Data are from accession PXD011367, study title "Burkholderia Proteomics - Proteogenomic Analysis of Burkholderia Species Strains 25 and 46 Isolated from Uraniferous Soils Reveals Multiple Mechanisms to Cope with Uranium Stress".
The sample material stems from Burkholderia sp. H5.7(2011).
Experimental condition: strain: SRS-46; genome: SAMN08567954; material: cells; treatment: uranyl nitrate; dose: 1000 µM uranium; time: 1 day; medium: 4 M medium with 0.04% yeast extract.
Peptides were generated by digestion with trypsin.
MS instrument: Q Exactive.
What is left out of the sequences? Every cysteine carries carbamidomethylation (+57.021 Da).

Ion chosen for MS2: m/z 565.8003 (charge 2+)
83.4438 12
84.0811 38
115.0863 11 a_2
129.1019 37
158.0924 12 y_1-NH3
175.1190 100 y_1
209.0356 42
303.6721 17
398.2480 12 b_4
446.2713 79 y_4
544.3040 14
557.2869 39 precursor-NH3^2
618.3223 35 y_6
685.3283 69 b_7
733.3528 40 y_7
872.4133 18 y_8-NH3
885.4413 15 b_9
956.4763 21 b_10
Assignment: AAVRDGDTVAR
Assignment confidence: 99%
Modified residues: none
Elemental formula: C45H79N17O17
Mass error: +1.8 ppm
Matched intensity: 74%
Cleavages seen: 5 of 10
Precursor neutral mass: 1129.586 Da
Residues whose order the peaks leave open: A1-R4, G6-D7, T8-V9